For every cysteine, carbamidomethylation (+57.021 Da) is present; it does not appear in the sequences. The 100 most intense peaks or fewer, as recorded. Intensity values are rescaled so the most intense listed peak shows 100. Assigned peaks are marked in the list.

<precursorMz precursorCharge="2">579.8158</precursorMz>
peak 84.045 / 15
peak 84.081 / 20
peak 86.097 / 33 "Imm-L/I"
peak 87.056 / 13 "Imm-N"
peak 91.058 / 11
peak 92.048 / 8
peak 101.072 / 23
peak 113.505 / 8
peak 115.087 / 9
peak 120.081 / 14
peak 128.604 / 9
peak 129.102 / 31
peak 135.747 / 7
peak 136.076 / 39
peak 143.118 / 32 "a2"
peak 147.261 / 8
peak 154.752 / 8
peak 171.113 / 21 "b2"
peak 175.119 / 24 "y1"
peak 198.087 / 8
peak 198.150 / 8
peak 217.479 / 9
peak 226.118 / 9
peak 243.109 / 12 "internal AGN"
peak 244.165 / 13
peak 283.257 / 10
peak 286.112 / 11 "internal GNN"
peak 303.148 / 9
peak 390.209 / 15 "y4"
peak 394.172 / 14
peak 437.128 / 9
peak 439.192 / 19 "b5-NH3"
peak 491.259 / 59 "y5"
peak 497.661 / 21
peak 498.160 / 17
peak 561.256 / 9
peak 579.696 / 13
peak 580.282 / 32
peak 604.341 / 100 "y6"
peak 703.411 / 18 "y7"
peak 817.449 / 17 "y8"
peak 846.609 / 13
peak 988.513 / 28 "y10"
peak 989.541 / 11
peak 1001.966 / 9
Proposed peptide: VAGNNVLTTGGR, probability 99%
Calculated mass: 1157.6153 Da
Precursor mass error: +1.5 ppm
Order taken from the database: V1-A2, G3-N4, T9-G11

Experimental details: The peptides come from proteins digested with trypsin. The peptide ions were fragmented by HCD; the mass spectrometer was Q Exactive.